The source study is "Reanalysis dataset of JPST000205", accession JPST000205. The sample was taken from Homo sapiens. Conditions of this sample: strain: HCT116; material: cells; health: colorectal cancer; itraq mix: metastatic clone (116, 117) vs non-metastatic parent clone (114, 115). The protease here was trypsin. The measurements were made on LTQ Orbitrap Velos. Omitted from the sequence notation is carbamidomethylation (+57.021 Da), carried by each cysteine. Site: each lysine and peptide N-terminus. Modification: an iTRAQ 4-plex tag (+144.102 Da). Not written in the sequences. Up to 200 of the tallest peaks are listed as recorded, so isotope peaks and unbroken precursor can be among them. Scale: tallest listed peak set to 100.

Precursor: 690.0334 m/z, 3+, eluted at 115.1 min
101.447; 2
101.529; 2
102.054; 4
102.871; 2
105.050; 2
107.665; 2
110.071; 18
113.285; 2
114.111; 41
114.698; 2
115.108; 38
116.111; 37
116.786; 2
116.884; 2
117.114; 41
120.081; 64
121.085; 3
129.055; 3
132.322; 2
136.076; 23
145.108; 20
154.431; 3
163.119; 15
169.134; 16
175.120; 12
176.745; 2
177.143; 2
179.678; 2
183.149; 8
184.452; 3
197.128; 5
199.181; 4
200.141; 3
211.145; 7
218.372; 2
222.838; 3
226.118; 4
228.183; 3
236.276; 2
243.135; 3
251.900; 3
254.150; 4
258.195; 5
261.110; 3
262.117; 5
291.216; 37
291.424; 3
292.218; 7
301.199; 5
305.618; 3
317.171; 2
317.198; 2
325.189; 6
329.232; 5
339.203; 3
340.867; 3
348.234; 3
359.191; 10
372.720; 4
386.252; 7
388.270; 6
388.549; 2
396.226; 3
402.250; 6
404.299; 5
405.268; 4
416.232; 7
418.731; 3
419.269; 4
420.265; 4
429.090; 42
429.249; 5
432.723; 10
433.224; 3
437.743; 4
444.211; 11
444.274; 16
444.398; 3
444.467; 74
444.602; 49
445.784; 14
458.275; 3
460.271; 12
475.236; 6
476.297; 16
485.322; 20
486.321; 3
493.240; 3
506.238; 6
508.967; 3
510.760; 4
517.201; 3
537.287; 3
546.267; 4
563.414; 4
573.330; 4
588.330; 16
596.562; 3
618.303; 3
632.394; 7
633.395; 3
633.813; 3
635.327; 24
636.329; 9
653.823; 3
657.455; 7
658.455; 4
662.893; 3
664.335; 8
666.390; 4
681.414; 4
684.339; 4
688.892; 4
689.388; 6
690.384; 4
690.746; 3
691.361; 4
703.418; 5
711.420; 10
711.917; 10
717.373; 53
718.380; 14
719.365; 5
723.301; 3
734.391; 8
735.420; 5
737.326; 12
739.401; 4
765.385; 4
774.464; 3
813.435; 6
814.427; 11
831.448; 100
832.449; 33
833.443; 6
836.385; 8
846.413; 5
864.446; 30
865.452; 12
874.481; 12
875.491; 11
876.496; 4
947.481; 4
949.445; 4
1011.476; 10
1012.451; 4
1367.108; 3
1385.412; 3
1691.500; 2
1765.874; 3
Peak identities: 175.120 y1+ +R | 635.327 y6+ | 734.391 y7+ +V | 831.448 y8+ +P | 416.232 y8++ | 258.195 b1+ +L | 329.232 b2+ +A | 460.271 b3+ +M | 588.330 b4+ +Q | 717.373 b5+ +E | 864.446 b6+ +F | 1011.476 b7+ +M[Oxidation] | 618.303 y6-NH3+ | 359.191 y7-NH3++ | 814.427 y8-NH3+ | 947.481 b7-CH4SO+ | 254.150 internal PVG | 325.189 internal PVGA | 396.226 internal PVGAA | 102.054 imm(E) | 120.081 imm(F) | 114.111 tag reporter | 115.108 tag reporter | 116.111 tag reporter | 117.114 tag reporter | 121.085 imm(F) isotope | 636.329 y6+ isotope | 718.380 b5+ isotope | 832.449 y8+ isotope | 865.452 b6+ isotope
Match: LAMQEFM[Oxidation]ILPVGAANFR
Chance of being right: 99%
Molecular formula: C91[13C]3H150N23[15N]O24S2
Error: +0.8 ppm
Intensity explained: 43%
Bonds covered: 11 of 16
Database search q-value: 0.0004
Neutral mass: 2067.078 Da
Order taken from the database: G12-F16